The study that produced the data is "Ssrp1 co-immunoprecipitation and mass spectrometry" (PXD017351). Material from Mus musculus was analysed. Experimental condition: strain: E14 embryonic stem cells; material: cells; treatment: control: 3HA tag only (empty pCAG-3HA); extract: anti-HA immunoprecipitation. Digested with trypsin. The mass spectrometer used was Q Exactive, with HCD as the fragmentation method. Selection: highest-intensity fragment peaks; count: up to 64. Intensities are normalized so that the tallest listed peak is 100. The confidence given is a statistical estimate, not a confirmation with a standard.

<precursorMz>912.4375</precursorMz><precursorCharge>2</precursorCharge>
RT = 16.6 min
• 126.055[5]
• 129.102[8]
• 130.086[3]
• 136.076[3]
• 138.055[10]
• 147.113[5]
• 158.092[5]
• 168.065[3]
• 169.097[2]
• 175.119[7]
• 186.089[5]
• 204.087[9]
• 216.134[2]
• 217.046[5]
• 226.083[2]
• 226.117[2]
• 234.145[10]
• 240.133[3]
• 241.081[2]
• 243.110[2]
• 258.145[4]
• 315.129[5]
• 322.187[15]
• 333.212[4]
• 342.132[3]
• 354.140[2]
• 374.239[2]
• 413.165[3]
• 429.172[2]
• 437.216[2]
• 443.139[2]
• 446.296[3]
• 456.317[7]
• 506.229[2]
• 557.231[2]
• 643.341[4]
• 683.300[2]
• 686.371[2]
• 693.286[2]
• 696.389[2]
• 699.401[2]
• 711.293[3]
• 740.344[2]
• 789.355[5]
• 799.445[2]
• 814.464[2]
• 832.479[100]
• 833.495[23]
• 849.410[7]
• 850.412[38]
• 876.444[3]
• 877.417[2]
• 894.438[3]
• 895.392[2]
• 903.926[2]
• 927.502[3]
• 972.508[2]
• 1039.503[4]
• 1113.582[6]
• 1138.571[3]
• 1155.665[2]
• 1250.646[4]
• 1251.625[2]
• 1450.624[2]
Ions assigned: 147.113: y1; 374.239: y3; 643.341: y6; 799.445: y7; 927.502: y8; 1113.582: y9; 1250.646: y10; 711.293: b6; 1450.624: b12; 129.102: y1-H2O; 130.086: y1-NH3; 258.145: y2-NH3; 241.081: b2-H2O; 443.139: b4-H2O; 693.286: b6-H2O; 683.300: a6; 903.926: p-NH3++
Putative IDs: {"EEDSLHWQRPGDVQK": "90%"}
Modifications: none; Calculated mass: 1822.8598 Da; Intensity explained: 14%; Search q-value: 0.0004; Protein match: Pregnancy zone protein (Pzp, Q61838); Organism: Mus musculus; Precursor neutral mass: 1822.860 Da